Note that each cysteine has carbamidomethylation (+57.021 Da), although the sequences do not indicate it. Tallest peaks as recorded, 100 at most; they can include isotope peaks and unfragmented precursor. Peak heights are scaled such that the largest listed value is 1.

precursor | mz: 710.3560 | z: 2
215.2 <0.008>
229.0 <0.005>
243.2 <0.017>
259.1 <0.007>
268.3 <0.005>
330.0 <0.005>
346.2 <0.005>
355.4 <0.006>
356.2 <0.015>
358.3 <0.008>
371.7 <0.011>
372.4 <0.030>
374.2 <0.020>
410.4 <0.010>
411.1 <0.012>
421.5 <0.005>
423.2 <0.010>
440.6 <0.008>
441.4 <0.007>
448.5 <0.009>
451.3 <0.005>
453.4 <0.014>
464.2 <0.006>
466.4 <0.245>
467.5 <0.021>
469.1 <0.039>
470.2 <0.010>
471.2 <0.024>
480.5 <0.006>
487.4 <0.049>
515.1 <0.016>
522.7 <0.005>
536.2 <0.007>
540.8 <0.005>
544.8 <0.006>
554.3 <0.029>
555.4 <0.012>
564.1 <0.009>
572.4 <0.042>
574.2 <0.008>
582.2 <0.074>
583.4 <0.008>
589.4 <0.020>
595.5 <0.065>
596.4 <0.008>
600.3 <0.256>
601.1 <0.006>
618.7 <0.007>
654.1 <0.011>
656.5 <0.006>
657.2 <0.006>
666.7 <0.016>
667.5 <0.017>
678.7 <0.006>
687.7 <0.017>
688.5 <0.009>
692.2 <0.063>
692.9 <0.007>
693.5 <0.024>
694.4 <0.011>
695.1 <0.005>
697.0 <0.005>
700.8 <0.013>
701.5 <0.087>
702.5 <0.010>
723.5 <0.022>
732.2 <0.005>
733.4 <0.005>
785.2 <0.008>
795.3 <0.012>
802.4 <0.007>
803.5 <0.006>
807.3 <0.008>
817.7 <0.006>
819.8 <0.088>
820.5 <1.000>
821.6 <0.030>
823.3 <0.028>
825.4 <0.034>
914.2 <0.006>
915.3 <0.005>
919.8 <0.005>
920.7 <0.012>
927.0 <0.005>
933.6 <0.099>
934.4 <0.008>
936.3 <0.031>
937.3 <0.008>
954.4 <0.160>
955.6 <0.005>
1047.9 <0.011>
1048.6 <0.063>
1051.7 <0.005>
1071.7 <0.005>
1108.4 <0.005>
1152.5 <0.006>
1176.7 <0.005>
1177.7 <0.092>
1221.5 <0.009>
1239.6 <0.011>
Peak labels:
  372.4 b3
  466.4 y4
  469.1 b4-H2O
  470.2 b4-H2O isotope
  487.4 b4
  572.4 a5
  589.4 y10 2+
  595.5 y5
  596.4 y5 isotope
  600.3 b5
  601.1 b5 isotope
  701.5 p-H2O 2+
  723.5 y6
  820.5 y7
  821.6 y7 isotope
  825.4 b7
  933.6 y8
  934.4 y8 isotope
  954.4 b8
  1048.6 y9
  1177.7 y10
Suggested sequence: LEEDLPQEPTSR[Label:13C(6)] (secure, 99%)
Monoisotopic mass: 1418.6985 Da
Bonds covered: 7 of 11
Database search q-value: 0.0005
Species: Mus musculus
Measured neutral mass: 1418.697 Da
Order not fixed by the main ion series: L1-E2, P9-R12

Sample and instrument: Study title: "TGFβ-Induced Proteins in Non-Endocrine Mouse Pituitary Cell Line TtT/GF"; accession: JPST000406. Organism: Mus musculus. Sample details: strain: TtT/GF; material: cultured cells; silac mix: vehicle (light) and SB431542 TGFβ receptor I inhibitor (heavy); fraction: fraction 2. Digest: trypsin. For these measurements the instrument was LTQ Orbitrap. Fragment tolerance: 0.5 m/z.